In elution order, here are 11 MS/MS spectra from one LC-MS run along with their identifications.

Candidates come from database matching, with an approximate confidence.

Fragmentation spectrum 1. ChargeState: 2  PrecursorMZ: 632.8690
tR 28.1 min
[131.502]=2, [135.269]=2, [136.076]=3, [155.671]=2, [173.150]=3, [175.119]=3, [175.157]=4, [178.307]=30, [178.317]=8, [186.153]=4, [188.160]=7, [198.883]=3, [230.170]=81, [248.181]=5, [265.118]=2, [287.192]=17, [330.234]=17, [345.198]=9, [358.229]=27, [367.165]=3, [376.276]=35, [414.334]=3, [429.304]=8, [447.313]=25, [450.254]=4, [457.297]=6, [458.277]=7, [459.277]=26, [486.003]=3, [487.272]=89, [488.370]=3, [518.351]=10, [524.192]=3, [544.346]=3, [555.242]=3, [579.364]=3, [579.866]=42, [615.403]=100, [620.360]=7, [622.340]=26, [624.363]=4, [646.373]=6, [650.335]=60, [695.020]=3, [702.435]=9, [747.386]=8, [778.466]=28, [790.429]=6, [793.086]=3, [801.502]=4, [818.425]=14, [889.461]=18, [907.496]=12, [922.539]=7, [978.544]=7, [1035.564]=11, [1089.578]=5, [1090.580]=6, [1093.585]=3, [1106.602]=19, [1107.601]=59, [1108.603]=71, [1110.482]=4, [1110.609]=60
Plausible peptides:
- [TMT6plex]-GAEYPAAK[TMT6plex] [99%]
Matched intensity: 57%
Peak assignments: 615.403 (y4) | 487.272 (b3) | 230.170 (whole tag) | 650.335 (b4) | 376.276 (y1) | 778.466 (y5) | 358.229 (b2) | 459.277 (a3) | 622.340 (a4) | 447.313 (y2) | 889.461 (b7) | 330.234 (a2) | 287.192 (b1) | 818.425 (b6) | 518.351 (y3) | 747.386 (b5) | 429.304 (y2-18) | 978.544 (y7) | 790.429 (a6) | 136.076 (imm. Y)

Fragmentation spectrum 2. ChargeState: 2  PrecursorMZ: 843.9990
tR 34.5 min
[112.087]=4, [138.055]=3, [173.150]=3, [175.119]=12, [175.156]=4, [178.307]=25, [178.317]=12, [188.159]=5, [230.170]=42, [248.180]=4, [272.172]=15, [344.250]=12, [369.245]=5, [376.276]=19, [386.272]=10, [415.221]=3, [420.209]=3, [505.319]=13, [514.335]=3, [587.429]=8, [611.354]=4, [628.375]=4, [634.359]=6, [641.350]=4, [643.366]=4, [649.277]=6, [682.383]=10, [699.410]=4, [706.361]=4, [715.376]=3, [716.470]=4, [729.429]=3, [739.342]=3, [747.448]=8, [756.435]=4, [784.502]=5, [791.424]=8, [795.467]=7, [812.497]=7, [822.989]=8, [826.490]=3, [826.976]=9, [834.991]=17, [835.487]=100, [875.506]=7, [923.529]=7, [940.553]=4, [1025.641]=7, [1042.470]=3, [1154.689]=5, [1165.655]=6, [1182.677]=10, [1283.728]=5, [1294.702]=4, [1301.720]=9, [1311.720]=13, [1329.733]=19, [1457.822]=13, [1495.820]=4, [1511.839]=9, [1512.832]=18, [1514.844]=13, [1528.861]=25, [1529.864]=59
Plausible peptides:
- [TMT6plex]-RQNAIQLEEK[TMT6plex] [99%]
Matched intensity: 49%
Peak assignments: 835.487 (parent-17(2+)) | 230.170 (whole tag) | 376.276 (y1) | 834.991 (parent-18(2+)) | 505.319 (y2) | 1311.720 (b9) | 1182.677 (b8) | 386.272 (b1) | 682.383 (b4-17) | 1301.720 (y9) | 747.448 (y4) | 795.467 (b5-17) | 812.497 (b5) | 875.506 (y5) | 923.529 (b6-17) | 634.359 (y3) | 1165.655 (b8-17) | 1283.728 (y9-18) | 1154.689 (a8) | 784.502 (a5) | 940.553 (b6) | 112.087 (imm. R-17) | 699.410 (b4) | 1294.702 (b9-17) | 628.375 (b3) | 611.354 (b3-17) | 729.429 (y4-18) | 514.335 (b2)

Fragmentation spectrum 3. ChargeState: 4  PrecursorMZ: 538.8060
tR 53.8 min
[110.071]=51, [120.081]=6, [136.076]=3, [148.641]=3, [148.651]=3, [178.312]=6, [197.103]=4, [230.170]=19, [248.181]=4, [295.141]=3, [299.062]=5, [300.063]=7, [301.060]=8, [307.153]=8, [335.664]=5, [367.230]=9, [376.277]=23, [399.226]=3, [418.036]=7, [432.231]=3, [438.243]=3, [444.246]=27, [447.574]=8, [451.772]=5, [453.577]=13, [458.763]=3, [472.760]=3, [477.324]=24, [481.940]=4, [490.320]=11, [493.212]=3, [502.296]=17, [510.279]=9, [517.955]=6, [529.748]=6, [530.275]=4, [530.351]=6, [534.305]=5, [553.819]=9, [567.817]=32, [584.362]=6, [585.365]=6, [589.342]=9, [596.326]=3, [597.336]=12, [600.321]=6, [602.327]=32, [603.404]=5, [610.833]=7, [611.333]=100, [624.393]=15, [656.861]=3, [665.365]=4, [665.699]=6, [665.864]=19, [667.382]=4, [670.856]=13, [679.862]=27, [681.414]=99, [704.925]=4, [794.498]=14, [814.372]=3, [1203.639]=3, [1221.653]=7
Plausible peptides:
- [TMT6plex]-K[TMT6plex]GEETMSHIGFTK[TMT6plex] [99%]
Matched intensity: 65%
Peak assignments: 611.333 (b7(2+)) | 681.414 (y4) | 110.071 (imm. H) | 602.327 (b7-18(2+)) | 567.817 (b6(2+)) | 679.862 (b8(2+)) | 477.324 (y2) | 376.277 (y1) | 230.170 (whole tag) | 502.296 (b5(2+)) | 624.393 (y3) | 794.498 (y5) | 453.577 (b8(3+)) | 670.856 (b8-18(2+)) | 510.279 (b10(3+)) | 1221.653 (b7) | 120.081 (imm. F) | 534.305 (parent-18(4+)) | 451.772 (b4(2+)) | 1203.639 (b7-18)

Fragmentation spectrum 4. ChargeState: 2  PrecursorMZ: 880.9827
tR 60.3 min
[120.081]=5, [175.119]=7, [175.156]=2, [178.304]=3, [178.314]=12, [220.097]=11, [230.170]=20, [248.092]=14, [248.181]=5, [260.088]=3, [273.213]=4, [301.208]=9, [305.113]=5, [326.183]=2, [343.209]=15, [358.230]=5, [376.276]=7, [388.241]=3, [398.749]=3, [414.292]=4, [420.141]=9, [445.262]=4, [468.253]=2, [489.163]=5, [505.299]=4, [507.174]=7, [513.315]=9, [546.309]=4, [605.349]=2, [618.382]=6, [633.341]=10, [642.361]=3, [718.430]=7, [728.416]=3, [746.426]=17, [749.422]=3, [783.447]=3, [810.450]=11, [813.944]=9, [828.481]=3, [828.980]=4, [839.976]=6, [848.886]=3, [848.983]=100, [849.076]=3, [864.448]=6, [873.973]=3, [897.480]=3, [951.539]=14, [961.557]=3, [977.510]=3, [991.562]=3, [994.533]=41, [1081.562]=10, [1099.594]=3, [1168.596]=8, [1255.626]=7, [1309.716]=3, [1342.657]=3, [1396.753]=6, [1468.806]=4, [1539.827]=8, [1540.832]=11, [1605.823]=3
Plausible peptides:
- [TMT6plex]-ASGTSLPAQGLM[Oxidation]GLGR [90%]
Matched intensity: 42%
Peak assignments: 848.983 (parent-64(2+)) | 230.170 (whole tag) | 746.426 (b6) | 951.539 (y10-64) | 633.341 (b5) | 301.208 (b1) | 175.119 (y1) | 718.430 (a6) | 1396.753 (y15-64) | 445.262 (b3) | 273.213 (a1) | 546.309 (b4) | 1309.716 (y14-64) | 388.241 (b2) | 728.416 (b6-18) | 783.447 (y8-64) | 1099.594 (b10) | 605.349 (a5)

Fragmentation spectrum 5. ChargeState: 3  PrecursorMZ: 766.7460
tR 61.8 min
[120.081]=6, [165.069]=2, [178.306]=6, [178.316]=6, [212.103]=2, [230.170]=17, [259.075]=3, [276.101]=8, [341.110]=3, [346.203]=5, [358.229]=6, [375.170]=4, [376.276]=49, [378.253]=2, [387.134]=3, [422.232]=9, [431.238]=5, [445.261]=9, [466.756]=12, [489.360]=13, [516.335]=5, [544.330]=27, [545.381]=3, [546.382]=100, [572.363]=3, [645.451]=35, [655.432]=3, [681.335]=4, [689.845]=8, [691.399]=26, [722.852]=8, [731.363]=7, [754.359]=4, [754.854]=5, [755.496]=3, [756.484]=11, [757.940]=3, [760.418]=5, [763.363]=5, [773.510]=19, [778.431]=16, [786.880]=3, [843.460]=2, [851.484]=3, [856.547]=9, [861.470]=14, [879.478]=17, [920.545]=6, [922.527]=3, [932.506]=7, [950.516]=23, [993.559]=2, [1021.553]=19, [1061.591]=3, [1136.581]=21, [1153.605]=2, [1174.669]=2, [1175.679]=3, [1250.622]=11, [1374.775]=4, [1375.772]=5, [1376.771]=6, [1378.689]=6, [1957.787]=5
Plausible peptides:
- [TMT6plex]-SQVFSTAADNQM[Oxidation]QVGIK[TMT6plex] [99%]
Matched intensity: 75%
Peak assignments: 546.382 (y3) | 376.276 (y1) | 645.451 (y4) | 544.330 (b3) | 691.399 (b4) | 950.516 (b7) | 1136.581 (b9) | 1021.553 (b8) | 773.510 (y5) | 879.478 (b6) | 230.170 (whole tag) | 778.431 (b5) | 861.470 (b6-18) | 489.360 (y2) | 756.484 (y5-17) | 1250.622 (b10) | 445.261 (b2) | 856.547 (y6-64) | 276.101 (int QM[Oxidation]) | 932.506 (b7-18) | 1378.689 (b11) | 920.545 (y6) | 120.081 (imm. F) | 760.418 (b5-18) | 516.335 (a3) | 375.170 (int M[Oxidation]QV) | 922.527 (a7) | 851.484 (a6) | 993.559 (a8)

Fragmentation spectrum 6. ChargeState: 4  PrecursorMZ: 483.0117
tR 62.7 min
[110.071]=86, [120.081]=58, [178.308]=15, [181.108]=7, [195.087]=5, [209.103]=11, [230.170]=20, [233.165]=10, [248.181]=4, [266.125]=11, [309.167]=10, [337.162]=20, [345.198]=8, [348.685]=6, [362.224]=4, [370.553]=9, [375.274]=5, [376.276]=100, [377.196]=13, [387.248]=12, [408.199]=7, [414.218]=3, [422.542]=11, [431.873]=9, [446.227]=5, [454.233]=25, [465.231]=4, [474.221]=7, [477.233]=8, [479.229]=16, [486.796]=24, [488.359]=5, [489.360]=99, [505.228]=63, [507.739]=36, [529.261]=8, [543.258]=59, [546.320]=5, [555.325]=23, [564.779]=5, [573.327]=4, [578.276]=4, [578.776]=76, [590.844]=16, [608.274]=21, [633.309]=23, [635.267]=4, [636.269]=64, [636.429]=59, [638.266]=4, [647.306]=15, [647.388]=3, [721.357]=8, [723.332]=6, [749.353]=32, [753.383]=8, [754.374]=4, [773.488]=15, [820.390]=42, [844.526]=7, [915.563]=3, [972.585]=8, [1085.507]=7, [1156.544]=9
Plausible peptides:
- [TMT6plex]-DC[Carbamidomethyl]MIAHGAAHFLK[TMT6plex] [99%]
Matched intensity: 84%
Peak assignments: 376.276 (y1) | 489.360 (y2) | 110.071 (imm. H) | 578.776 (b9(2+)) | 636.269 (b3) | 505.228 (b2) | 636.429 (y3) | 543.258 (b8(2+)) | 120.081 (imm. F) | 820.390 (b5) | 507.739 (b7(2+)) | 749.353 (b4) | 486.796 (y7(2+)) | 555.325 (y8(2+)) | 608.274 (a3) | 337.162 (int AHGA) | 230.170 (whole tag) | 590.844 (y9(2+)) | 479.229 (b6(2+)) | 647.306 (b10(2+)) | 773.488 (y4) | 387.248 (y4(2+)) | 209.103 (int AH) | 266.125 (int AHG) | 1156.544 (b9) | 431.873 (b10(3+)) | 370.553 (y8(3+)) | 972.585 (y7) | 345.198 (b1) | 721.357 (a4) | 477.233 (a2) | 181.108 (int AH-28) | 1085.507 (b8) | 844.526 (y5) | 195.087 (int HG) | 915.563 (y6) | 647.388 (y10(2+))

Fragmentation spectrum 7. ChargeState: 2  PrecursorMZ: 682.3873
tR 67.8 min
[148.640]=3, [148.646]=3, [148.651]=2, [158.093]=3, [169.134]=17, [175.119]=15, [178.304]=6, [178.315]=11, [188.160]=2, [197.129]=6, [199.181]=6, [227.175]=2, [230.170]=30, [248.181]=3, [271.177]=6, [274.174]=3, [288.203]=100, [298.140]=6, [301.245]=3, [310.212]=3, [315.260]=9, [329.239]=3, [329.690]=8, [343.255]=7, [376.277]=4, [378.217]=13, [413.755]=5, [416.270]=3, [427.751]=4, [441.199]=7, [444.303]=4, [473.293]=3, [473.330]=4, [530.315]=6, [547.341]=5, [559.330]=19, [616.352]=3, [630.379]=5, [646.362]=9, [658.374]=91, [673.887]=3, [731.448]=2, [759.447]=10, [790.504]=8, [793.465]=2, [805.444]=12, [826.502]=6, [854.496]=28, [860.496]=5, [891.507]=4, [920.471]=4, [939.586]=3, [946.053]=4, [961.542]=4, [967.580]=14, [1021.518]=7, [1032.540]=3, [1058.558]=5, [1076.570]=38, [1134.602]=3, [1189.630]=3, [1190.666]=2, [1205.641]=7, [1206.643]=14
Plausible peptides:
- [TMT6plex]-LTDSLTTDLR [99%]
Matched intensity: 45%
Peak assignments: 288.203 (y2) | 1076.570 (b8) | 230.170 (whole tag) | 559.330 (b3) | 175.119 (y1) | 805.444 (y7) | 759.447 (b5) | 646.362 (b4) | 315.260 (a1) | 1021.518 (y9) | 343.255 (b1) | 271.177 (y2-17) | 860.496 (b6) | 1058.558 (b8-18) | 444.303 (b2) | 961.542 (b7) | 920.471 (y8) | 158.093 (y1-17) | 731.448 (a5)

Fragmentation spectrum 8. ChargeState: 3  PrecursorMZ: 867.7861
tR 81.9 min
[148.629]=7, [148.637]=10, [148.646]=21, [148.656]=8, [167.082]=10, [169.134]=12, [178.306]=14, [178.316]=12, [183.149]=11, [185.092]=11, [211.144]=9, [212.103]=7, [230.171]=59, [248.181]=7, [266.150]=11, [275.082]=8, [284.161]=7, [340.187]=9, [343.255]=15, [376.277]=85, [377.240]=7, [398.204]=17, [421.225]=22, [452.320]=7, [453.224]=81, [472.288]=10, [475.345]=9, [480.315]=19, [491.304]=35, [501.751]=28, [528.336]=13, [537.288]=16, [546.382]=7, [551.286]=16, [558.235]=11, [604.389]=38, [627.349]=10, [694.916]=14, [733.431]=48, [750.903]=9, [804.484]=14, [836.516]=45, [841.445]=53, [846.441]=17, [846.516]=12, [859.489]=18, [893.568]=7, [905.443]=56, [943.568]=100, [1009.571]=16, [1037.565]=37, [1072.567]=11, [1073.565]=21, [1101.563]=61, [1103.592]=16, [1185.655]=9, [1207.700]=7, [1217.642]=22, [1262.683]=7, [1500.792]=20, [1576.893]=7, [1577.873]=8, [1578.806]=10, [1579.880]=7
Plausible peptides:
- [TMT6plex]-LHM[Oxidation]YDPVPSVNC[Carbamidomethyl]PLELDK[TMT6plex] [99%]
Matched intensity: 72%
Peak assignments: 943.568 (y6) | 376.277 (y1) | 453.224 (b5(2+)) | 1101.563 (b7) | 230.171 (whole tag) | 905.443 (b5) | 841.445 (b5-64) | 733.431 (y4) | 604.389 (y3) | 1037.565 (b7-64) | 491.304 (y2) | 501.751 (b6(2+)) | 1217.642 (y8) | 1073.565 (a7) | 1500.792 (y11) | 480.315 (b2) | 398.204 (int PSVN) | 551.286 (b7(2+)) | 1103.592 (y7) | 343.255 (b1) | 846.516 (y5) | 558.235 (int PSVNC[Carbamidomethyl]) | 266.150 (int VPS-18) | 183.149 (int PL-28) | 185.092 (int PS) | 167.082 (int PS-18) | 472.288 (y6(2+)) | 627.349 (b3) | 750.903 (y11(2+)) | 211.144 (int PL) | 340.187 (int PLE) | 275.082 (int NC[Carbamidomethyl]) | 452.320 (a2) | 284.161 (int VPS)

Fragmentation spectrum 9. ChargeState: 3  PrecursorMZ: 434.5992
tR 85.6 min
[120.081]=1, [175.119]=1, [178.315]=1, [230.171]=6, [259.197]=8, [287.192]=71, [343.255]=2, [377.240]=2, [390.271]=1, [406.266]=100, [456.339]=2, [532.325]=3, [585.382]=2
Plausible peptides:
- [TMT6plex]-LIEANPLFR [90%]
Matched intensity: 8%
Peak assignments: 230.171 (whole tag) | 532.325 (y4) | 585.382 (b3) | 343.255 (b1) | 456.339 (b2) | 120.081 (imm. F) | 175.119 (y1)

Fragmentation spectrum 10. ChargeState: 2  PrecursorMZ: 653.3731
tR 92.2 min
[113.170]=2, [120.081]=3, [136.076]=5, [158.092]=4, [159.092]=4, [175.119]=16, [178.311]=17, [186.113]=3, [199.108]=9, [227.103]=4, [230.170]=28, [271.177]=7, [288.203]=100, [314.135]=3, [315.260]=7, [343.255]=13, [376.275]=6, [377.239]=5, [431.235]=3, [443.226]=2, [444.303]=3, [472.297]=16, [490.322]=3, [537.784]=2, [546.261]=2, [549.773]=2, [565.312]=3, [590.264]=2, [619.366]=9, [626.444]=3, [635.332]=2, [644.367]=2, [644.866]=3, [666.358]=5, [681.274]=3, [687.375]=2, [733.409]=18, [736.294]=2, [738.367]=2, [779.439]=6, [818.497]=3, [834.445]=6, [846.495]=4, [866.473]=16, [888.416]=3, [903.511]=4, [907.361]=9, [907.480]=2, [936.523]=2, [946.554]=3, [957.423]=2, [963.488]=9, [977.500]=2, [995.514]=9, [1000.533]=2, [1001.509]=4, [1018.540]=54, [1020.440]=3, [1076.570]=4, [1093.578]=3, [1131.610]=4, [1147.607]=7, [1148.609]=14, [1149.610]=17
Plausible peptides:
- [TMT6plex]-LEFNLGDLR [99%]
Matched intensity: 62%
Peak assignments: 288.203 (y2) | 1018.540 (b7) | 230.170 (whole tag) | 733.409 (b4) | 175.119 (y1) | 472.297 (b2) | 343.255 (b1) | 619.366 (b3) | 963.488 (y8) | 315.260 (a1) | 271.177 (y2-17) | 834.445 (y7) | 846.495 (b5) | 903.511 (b6) | 1001.509 (b7-17) | 158.092 (y1-17) | 120.081 (imm. F) | 818.497 (a5) | 444.303 (a2) | 644.866 (parent-18(2+) M+1) | 1000.533 (b7-18) | 687.375 (y6) | 443.226 (y4-17) | 644.367 (parent-18(2+))

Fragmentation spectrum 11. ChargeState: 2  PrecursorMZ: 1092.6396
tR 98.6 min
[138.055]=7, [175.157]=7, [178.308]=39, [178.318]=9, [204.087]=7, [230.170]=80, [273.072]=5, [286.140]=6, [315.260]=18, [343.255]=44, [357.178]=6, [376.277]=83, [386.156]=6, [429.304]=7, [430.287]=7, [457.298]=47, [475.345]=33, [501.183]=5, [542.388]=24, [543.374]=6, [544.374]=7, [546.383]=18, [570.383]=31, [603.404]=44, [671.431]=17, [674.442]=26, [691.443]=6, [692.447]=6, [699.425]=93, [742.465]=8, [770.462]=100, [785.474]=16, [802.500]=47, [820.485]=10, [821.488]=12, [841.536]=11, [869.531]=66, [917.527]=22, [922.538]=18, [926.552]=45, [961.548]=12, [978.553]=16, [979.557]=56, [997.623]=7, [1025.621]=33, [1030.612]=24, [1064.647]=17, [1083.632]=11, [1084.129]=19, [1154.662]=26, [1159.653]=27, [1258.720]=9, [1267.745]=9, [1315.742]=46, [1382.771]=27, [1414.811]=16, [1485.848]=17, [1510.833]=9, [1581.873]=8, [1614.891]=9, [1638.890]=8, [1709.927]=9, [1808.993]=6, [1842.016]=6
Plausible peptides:
- [TMT6plex]-LNLEAVGVELDQAGAVK[TMT6plex] [99%]
Matched intensity: 83%
Peak assignments: 770.462 (b5) | 699.425 (b4) | 376.277 (y1) | 230.170 (whole tag) | 869.531 (b6) | 802.500 (y6) | 457.298 (b2) | 1315.742 (y11) | 926.552 (b7) | 603.404 (y4) | 343.255 (b1) | 1025.621 (b8) | 475.345 (y2) | 570.383 (b3) | 1382.771 (b11) | 1159.653 (y9) | 674.442 (y5) | 1154.662 (b9) | 1030.612 (y8) | 542.388 (a3) | 917.527 (y7) | 1084.129 (parent-17(2+)) | 315.260 (a1) | 546.383 (y3) | 1485.848 (y13) | 671.431 (a4) | 1414.811 (y12) | 785.474 (y6-17) | 841.536 (a6) | 1083.632 (parent-18(2+)) | 1614.891 (y14) | 1267.745 (b10) | 1709.927 (b15) | 1258.720 (y10) | 1510.833 (b12) | 742.465 (a5) | 1581.873 (b13) | 1638.890 (b14) | 997.623 (a8) | 429.304 (a2) | 357.178 (int NLE) | 1842.016 (y16) | 286.140 (int GVE) | 1808.993 (b16)

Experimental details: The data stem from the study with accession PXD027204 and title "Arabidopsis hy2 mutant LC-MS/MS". The sample originates from Arabidopsis thaliana. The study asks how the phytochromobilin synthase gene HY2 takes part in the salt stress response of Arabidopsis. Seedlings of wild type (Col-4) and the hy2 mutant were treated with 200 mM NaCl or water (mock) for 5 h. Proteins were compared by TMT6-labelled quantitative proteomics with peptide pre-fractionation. Experimental condition: strain: Col-4; material: seedlings; genotype: wild type; medium: half-strength Murashige and Skoog, 1% sucrose, agar; fraction: 5. Enzyme: trypsin. MS/MS on Orbitrap Fusion Lumos, fragmentation by HCD.